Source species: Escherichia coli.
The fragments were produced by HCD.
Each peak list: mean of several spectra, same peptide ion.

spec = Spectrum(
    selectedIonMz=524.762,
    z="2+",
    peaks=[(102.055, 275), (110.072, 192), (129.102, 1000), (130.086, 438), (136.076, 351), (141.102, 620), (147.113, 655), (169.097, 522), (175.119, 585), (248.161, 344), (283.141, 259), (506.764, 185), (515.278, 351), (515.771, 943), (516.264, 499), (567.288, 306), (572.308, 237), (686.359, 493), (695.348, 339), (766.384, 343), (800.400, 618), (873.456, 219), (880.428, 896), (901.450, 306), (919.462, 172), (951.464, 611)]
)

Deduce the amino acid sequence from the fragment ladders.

With m/z 524.762 and charge 2+, the precursor has a neutral mass of 1047.509 Da.

y series, read from the C-terminus, starting from water plus a proton (19.018):
y1 175.119: +156.101 = R
y? 567.288: +392.169 = a gap that this step does not resolve
y? 695.348: +128.060 = Q
y? 766.384: +71.036 = A
y? 880.428: +114.044 = N
y? 951.464: +71.036 = A
Subtract the last y ion from the whole peptide (MH+): 97.05 = P

Start at 1.007 (a proton) and follow the b series from the N-terminus:
b2 169.097: +168.090 = a gap consistent with A + P
b3 283.141: +114.044 = N

Sequence with mass gaps: PANAQ<392.169>R.

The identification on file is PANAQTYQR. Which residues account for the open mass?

The gap of 392.169 is TYQ, calculated 392.170.
Total: 1047.510 Da calculated, 1047.509 Da from the precursor.

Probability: 99%
Assignments:
880.428 y7
141.102 a2
951.464 y8
175.119 y1
169.097 b2
136.076 immonium Y
766.384 y6
695.348 y5
567.288 y4
283.141 b3